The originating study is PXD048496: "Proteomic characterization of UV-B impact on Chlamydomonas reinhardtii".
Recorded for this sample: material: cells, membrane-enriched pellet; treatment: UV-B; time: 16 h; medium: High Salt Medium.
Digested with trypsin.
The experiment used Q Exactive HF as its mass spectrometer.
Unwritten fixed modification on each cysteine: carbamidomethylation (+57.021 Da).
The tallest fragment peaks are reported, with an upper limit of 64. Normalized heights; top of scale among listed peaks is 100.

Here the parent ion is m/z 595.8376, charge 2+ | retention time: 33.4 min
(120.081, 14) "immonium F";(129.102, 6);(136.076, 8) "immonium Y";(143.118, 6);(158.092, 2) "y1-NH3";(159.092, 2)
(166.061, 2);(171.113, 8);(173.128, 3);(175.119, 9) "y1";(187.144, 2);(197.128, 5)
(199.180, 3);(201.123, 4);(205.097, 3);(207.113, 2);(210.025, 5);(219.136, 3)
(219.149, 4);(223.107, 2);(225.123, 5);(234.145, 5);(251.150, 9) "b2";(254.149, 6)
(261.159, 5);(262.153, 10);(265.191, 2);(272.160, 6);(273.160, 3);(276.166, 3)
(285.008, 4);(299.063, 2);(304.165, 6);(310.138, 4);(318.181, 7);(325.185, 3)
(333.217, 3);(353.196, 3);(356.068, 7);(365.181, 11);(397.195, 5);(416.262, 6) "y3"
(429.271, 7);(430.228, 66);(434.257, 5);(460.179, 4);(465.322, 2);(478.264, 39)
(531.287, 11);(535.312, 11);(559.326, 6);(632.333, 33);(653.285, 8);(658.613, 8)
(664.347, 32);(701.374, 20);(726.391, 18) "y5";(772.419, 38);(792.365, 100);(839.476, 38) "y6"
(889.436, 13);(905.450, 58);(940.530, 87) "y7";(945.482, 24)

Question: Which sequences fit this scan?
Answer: LHTIFYQIR (prob. 0.95)